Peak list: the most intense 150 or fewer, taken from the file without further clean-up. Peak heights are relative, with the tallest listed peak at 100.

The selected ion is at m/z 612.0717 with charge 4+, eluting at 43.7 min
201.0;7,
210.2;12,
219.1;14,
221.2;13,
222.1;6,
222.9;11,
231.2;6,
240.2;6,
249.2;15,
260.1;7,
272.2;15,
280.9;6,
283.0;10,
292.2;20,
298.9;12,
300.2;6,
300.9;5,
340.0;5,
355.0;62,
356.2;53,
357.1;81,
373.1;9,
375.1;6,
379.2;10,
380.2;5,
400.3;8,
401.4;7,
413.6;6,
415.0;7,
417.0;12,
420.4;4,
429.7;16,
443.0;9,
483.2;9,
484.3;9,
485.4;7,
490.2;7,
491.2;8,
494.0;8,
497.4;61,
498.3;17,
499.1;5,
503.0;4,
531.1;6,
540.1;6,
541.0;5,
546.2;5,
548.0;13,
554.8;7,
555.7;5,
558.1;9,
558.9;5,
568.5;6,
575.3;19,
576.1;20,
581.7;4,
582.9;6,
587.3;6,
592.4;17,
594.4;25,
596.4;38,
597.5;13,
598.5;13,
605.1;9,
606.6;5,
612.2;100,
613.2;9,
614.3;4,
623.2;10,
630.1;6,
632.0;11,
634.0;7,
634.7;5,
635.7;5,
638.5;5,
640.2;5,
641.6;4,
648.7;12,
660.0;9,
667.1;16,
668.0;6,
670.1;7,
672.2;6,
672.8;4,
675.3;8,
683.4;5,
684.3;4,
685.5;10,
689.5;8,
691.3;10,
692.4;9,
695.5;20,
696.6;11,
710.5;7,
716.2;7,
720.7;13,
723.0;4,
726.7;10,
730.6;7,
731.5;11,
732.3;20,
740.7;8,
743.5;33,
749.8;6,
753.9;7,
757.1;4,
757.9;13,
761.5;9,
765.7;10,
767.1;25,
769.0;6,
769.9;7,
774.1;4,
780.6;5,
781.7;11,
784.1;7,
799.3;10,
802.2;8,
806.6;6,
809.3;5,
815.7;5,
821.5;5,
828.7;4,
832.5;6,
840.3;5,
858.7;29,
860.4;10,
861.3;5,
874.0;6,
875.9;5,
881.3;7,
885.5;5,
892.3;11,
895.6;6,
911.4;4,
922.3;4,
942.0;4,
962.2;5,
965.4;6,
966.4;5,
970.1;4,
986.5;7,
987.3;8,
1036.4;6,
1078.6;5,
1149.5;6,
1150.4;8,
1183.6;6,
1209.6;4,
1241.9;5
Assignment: FAC[+57.0215]FEKTVEALYQYVVPKPR - 0.99
PTMs: carbamidomethylation on C3
Elemental formula: C115H173N27O30S
Calculated monoisotopic mass: 2444.2562 Da
Precursor mass error: +0.6 ppm
Intensity explained: 25%
Cleavages seen: 13 of 19
Order taken from the database: F4-T7, V8-A10, P19-R20
Peak labels:
b2 219.1
y4++ 249.2
y2 272.2
y5++ 298.9
b3 379.2
y3 400.3
b7++ 443.0
y8++ 494.0
y4 497.4
y9++ 575.3
b10++ 592.4
y5 596.4
y5 isotope 597.5
y10++ 632.0
y6 695.5
y6 isotope 696.6
b12++ 730.6
y18+++ 743.5
y19+++ 767.1
y13++ 781.7
y7 858.7
b14++ 875.9
y8 986.5
b10 1183.6

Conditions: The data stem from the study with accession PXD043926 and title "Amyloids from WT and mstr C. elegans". Species of origin: Caenorhabditis elegans. The study profiles the amyloid proteome of Caenorhabditis elegans, comparing wild-type (N2) worms with an mstr strain. Amyloids were enriched from young adult worms and analysed by bottom-up proteomics. Conditions of this sample: strain: N2; genotype: wild type; material: whole worms; time: young adult; extract: amyloid enrichment (water-recovered, NaCl-precipitated insoluble fraction). Digestion: trypsin. MS instrument: Orbitrap Fusion Lumos | fragmentation: HCD. Fragment tolerance: 0.5 m/z.